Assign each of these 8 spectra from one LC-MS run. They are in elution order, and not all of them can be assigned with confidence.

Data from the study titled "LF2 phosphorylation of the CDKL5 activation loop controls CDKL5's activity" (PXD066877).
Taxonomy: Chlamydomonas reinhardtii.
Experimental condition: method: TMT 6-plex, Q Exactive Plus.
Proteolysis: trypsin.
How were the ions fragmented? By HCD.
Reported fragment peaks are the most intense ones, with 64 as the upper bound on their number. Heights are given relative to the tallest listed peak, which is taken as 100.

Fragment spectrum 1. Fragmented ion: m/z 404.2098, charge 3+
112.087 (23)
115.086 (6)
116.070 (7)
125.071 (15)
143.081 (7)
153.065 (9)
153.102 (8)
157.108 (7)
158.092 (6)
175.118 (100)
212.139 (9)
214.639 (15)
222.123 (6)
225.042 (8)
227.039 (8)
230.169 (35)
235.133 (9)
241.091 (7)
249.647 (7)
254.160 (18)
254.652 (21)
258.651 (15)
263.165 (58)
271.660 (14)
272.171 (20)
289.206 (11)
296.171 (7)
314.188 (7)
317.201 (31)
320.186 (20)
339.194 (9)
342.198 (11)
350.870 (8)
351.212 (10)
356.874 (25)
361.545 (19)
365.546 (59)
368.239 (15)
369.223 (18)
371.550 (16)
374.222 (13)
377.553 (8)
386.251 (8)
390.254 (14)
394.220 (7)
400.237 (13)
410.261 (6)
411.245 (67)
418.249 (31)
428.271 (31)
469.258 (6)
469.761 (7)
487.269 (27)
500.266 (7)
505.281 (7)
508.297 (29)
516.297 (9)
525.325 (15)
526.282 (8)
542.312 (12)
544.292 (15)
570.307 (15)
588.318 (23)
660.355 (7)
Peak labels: y1 +R = 175.12; y3 +PR = 428.27; y3++ = 214.64; y4 +P = 525.33; y4++ = 263.17; b1 +(tmt)-S = 317.20; b2 +T = 418.25; b3 +S = 505.28; y1-H2O = 157.11; y1-NH3 = 158.09; y3-H2O = 410.26; y3-NH3 = 411.25; y4-NH3 = 508.30; y4-NH3++ = 254.65; b2-H2O = 400.24; b3-H2O = 487.27; b4-H3PO4 = 588.32; b7-H3PO4++ = 469.76; a1 = 289.21; a2 = 390.25; parent-H3PO4+++ = 371.55; int. PR = 254.16; int. PPR = 351.21; imm R-NH3 = 112.09; tag ion = 230.17
Proposed sequence: (tmt)-STST(ph)PPRR (0.95)
PTMs: a TMT 6/10/11-plex tag on the N-terminus and phosphorylation on T4 | Theoretical neutral mass: 1209.6070 Da | Error: +0.5 ppm | Source protein: Uncharacterized protein (CHLRE_03g176600v5, A0A2K3DXH3) | Residues: 273-280 | Organism: Chlamydomonas reinhardtii | Precursor neutral mass: 1209.608 Da

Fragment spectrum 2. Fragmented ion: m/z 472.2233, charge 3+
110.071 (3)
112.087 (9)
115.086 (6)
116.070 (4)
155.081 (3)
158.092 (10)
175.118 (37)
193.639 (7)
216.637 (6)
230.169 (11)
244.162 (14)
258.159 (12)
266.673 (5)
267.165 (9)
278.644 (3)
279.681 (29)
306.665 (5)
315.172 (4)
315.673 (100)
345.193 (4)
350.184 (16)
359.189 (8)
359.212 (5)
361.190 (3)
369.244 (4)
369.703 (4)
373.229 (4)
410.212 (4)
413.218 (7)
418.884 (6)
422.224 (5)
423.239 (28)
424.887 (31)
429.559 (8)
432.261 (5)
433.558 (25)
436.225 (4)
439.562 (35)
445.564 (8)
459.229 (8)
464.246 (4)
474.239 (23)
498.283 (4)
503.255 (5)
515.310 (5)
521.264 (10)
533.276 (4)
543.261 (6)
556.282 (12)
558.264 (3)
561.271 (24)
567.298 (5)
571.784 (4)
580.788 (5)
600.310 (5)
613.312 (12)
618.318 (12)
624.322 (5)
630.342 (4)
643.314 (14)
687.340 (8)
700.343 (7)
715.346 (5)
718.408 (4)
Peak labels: y1 +R = 175.12; y3++ +TR = 216.64; b1 +(tmt)-E = 359.21; b2 +D = 474.24; b3 +S = 561.27; b5 +PG = 715.35; y1-NH3 = 158.09; y8-H3PO4++ = 422.22; b3-H2O = 543.26; b9-H3PO4++ = 571.78; a3 = 533.28; parent-H3PO4+++ = 439.56; imm R-NH3 = 112.09; tag ion = 230.17
Proposed sequence: (tmt)-EDSPGST(ph)TRR (0.60) or (tmt)-EDSPGS(ph)TTRR (0.25) or (tmt)-EDSPGSTT(ph)RR (0.10)
These differ only in where the modification sits.
Source protein: RIB72 protein (CHLRE_02g091700v5, Q8LKK4) | Residues: 229-238 | Organism: Chlamydomonas reinhardtii | Precursor neutral mass: 1413.648 Da

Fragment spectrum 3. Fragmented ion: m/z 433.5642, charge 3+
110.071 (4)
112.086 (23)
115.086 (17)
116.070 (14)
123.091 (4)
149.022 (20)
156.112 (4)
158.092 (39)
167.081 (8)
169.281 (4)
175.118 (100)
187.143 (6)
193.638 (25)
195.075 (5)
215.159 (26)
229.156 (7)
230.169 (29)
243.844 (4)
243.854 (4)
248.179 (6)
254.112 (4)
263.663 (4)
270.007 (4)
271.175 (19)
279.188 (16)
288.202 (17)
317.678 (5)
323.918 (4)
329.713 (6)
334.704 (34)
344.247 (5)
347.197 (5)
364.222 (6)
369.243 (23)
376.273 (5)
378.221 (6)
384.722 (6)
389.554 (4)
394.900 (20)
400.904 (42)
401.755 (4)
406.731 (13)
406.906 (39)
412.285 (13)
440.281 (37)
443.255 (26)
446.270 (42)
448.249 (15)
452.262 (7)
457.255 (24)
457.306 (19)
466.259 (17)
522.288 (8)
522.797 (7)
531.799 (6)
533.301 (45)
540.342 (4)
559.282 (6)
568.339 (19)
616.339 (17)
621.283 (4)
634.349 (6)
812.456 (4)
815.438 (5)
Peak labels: y1 +R = 175.12; y2 +L = 288.20; y4 +GT = 446.27; y5 +S = 533.30; b1++ +(tmt)-R = 193.64; b2 +A = 457.31; b2++ = 229.16; y1-NH3 = 158.09; y2-NH3 = 271.18; y6-H3PO4 = 616.34; y8-H3PO4 = 815.44; b2-NH3 = 440.28; b3-NH3 = 568.34; b4-H3PO4++ = 334.70; b5-H3PO4++ = 378.22; b6-H3PO4 = 812.46; b6-H3PO4++ = 406.73; b7-H3PO4++ = 457.26; parent-H3PO4+++ = 400.90; imm R-NH3 = 112.09; tag ion = 230.17
Proposed sequence: (tmt)-RAQT(ph)SGTLR (0.99)
PTMs: a TMT 6/10/11-plex tag on the N-terminus and phosphorylation on T4 | Theoretical neutral mass: 1297.6707 Da | Error: +0.1 ppm | Source protein: Trichohyalin-plectin-homology domain-containing protein (CHLRE_02g073500v5, A0A2K3DZY8) | Residues: 43-51 | Organism: Chlamydomonas reinhardtii | Precursor neutral mass: 1297.671 Da

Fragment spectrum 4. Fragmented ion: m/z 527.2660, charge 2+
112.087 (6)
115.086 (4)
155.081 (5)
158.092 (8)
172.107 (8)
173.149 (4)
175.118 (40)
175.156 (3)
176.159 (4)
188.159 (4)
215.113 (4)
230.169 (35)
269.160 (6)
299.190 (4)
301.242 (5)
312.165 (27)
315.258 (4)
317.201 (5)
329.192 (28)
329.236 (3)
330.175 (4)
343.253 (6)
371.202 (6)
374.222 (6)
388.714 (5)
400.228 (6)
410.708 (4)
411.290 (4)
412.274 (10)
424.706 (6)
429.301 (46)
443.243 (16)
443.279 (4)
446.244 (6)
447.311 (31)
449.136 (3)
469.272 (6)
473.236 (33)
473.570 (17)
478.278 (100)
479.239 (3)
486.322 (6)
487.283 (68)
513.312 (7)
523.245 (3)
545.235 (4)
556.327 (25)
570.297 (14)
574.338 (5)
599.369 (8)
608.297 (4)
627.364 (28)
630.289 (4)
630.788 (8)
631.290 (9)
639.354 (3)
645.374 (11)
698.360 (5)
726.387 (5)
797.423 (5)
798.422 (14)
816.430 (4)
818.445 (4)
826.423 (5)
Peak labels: y1 +R = 175.12; y3 +PG = 329.19; y4 +A = 400.23; y5 +L = 513.31; b1 +(tmt)-S = 317.20; b2 +G = 374.22; y1-NH3 = 158.09; y2-NH3 = 215.11; y3-NH3 = 312.17; y7-H3PO4 = 639.35; b3-H3PO4 = 443.24; b4-H3PO4 = 556.33; b5-H3PO4 = 627.36; parent-H3PO4++ = 478.28; imm R-NH3 = 112.09; tag ion = 230.17
Proposed sequence: (tmt)-SGS(ph)LAPGR (0.90)
PTMs: a TMT 6/10/11-plex tag on the N-terminus and phosphorylation on S3 | Theoretical neutral mass: 1052.5219 Da | Error: -4.2 ppm | Source protein: Nephrocystin 3-like N-terminal domain-containing protein (CHLRE_03g159350v5, A0A2K3DW96) | Residues: 395-402 | Organism: Chlamydomonas reinhardtii | Precursor neutral mass: 1052.517 Da

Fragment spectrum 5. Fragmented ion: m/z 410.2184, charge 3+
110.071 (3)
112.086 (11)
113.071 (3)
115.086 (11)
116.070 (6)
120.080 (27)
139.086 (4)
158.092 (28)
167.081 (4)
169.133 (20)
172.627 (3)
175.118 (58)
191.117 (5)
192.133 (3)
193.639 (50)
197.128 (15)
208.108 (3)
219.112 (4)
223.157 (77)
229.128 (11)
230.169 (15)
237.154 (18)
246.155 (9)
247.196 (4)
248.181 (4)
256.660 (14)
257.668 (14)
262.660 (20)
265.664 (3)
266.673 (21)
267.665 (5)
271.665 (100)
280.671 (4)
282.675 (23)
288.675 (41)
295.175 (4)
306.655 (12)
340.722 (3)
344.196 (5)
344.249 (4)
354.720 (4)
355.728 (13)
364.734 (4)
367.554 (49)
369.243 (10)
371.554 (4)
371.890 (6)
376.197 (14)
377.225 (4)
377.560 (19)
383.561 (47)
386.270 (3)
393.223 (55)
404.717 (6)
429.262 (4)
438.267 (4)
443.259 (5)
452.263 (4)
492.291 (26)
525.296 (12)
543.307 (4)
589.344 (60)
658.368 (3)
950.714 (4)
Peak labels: y1 +R = 175.12; y2 +A = 246.16; y3 +F = 393.22; y4 +V = 492.29; y5 +P = 589.34; y5++ = 295.18; b1 +(tmt)-R = 386.27; b1++ = 193.64; b2++ +S = 237.15; y1-NH3 = 158.09; y2-NH3 = 229.13; y3-NH3 = 376.20; y6-H3PO4 = 658.37; b3-H3PO4++ = 271.67; b6-H3PO4++ = 443.26; parent-H3PO4+++ = 377.56; int. PV-CO = 169.13; int. FA-CO = 191.12; int. PV = 197.13; int. FA = 219.11; int. PVF = 344.20; imm R-NH3 = 112.09; imm F = 120.08; tag ion = 230.17
Proposed sequence: (tmt)-RSS(ph)PVFAR (0.98)
PTMs: a TMT 6/10/11-plex tag on the N-terminus and phosphorylation on S3 | Theoretical neutral mass: 1227.6328 Da | Error: +0.5 ppm | Source protein: TOG domain-containing protein (CHLRE_03g178700v5, A0A2K3DXK9) | Residues: 443-450 | Organism: Chlamydomonas reinhardtii | Precursor neutral mass: 1227.633 Da

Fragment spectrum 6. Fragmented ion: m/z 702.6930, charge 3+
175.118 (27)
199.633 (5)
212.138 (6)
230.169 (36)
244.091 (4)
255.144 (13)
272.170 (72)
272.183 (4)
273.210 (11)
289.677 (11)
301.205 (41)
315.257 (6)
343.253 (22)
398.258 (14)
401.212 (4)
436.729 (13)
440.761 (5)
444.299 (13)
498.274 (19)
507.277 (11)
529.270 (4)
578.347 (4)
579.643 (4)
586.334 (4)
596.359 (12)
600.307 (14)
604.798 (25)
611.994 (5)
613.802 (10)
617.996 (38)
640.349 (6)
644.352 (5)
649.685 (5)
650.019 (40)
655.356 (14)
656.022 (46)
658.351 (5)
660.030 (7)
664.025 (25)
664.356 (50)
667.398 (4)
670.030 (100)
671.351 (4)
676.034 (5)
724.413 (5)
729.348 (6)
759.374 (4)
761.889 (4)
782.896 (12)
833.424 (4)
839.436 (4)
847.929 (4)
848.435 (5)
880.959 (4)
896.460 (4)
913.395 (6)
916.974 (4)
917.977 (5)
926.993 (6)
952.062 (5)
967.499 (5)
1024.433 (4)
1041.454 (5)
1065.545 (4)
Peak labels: y1 +R = 175.12; y2 +P = 272.17; y5 +SAR = 586.33; y10++ = 507.28; y13++ +GRD = 671.35; b1 +(tmt)-L = 343.25; b2 +T = 444.30; y2-NH3 = 255.14; y6-NH3 = 640.35; y16-H3PO4++ = 782.90; y17-H3PO4++ = 833.42; b5-H3PO4 = 667.40; b6-H3PO4 = 724.41; b7-H3PO4++ = 440.76; b8-H3PO4++ = 498.27; a1 = 315.26; parent-H3PO4+++ = 670.03; tag ion = 230.17
Proposed sequence: (tmt)-LTPGS(ph)GRDSPTAASARPR (0.90) or (tmt)-LTPGSGRDS(ph)PTAASARPR (0.10)
These differ only in where the modification sits.
PTMs: a TMT 6/10/11-plex tag on the N-terminus and phosphorylation on S5 | Theoretical neutral mass: 2105.0582 Da | Error: -0.5 ppm | Source protein: Uncharacterized protein (CHLRE_08g367250v5, A0A2K3DGY1) | Residues: 38-55 | Organism: Chlamydomonas reinhardtii | Precursor neutral mass: 2105.057 Da

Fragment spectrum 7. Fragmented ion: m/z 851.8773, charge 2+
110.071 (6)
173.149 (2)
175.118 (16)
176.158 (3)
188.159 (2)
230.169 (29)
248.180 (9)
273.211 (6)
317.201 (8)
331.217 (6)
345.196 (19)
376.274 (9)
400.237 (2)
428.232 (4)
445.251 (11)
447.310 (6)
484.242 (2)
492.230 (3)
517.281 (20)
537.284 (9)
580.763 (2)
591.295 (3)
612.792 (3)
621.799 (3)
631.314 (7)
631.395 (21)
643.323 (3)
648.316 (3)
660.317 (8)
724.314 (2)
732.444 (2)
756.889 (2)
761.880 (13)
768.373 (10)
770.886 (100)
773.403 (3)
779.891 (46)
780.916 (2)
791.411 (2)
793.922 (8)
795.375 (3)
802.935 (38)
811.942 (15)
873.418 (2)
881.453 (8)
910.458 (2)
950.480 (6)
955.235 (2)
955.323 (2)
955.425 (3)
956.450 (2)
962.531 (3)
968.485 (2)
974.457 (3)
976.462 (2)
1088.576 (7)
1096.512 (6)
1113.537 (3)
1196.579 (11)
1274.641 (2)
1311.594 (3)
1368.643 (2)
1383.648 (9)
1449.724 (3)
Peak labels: y1 +R = 175.12; y4 +QAA = 445.25; y6 +GE = 631.31; y7 +H = 768.37; y8 +I = 881.45; b1 +(tmt)-D = 345.20; b2 +M(ox) = 492.23; y9-H3PO4 = 950.48; y10-H3PO4 = 1113.54; b2-CH4SO = 428.23; b3-CH4SO = 591.30; b4-H3PO4 = 724.31; b6-H3PO4 = 974.46; b8-H3PO4++ = 580.76; a1 = 317.20; imm H = 110.07; tag ion = 230.17
Proposed sequence: (tmt)-DM(ox)YS(ph)IHGEQAAR (0.99)
PTMs: a TMT 6/10/11-plex tag on the N-terminus, oxidation on M2 and phosphorylation on S4 | Theoretical neutral mass: 1701.7385 Da | Error: +0.9 ppm | Source protein: Protein kinase domain-containing protein (CHLRE_03g168150v5, A0A2K3DWW9) | Residues: 12-23 | Organism: Chlamydomonas reinhardtii | Precursor neutral mass: 1701.740 Da

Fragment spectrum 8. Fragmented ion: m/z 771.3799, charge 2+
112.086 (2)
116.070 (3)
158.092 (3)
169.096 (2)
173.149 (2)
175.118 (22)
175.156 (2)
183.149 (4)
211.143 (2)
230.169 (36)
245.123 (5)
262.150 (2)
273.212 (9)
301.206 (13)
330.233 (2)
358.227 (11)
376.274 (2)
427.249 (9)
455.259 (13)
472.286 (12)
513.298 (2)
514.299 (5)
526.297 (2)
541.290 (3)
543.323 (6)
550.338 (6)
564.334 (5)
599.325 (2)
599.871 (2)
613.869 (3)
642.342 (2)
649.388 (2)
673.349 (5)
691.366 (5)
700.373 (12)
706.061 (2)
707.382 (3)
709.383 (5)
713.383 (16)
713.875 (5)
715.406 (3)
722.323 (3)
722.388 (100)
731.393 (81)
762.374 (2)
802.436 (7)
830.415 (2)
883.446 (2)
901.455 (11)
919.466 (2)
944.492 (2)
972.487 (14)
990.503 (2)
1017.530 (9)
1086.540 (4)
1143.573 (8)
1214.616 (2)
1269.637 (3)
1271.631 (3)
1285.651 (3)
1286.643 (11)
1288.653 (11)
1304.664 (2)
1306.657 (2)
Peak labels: y1 +R = 175.12; y2 +S = 262.15; y4 +PL = 472.29; y5 +A = 543.32; y7 +TA = 715.41; y8 +S = 802.44; y10 +NT = 1017.53; b1 +(tmt)-A = 301.21; b2 +G = 358.23; y1-NH3 = 158.09; y2-NH3 = 245.12; y4-NH3 = 455.26; y5-NH3 = 526.30; y11-H3PO4 = 1086.54; y12-H3PO4 = 1143.57; b3-H3PO4 = 427.25; b4-H3PO4 = 541.29; b5-H3PO4 = 642.34; b7-H3PO4 = 830.42; b8-H3PO4 = 901.46; b9-H3PO4 = 972.49; a1 = 273.21; a2 = 330.23; parent-H3PO4++ = 722.39; parent-H2O++ = 762.37; int. AP = 169.10; int. PL-CO = 183.15; int. PL = 211.14; imm R-NH3 = 112.09; tag ion = 230.17
Proposed sequence: (tmt)-AGS(ph)NTSTAAPLSR (0.99)
PTMs: a TMT 6/10/11-plex tag on the N-terminus and phosphorylation on S3 | Theoretical neutral mass: 1540.7449 Da | Error: +0.2 ppm | Source protein: PAS domain-containing protein (CHLRE_02g142166v5, A0A2K3E4J2) | Residues: 3029-3041 | Organism: Chlamydomonas reinhardtii | Precursor neutral mass: 1540.745 Da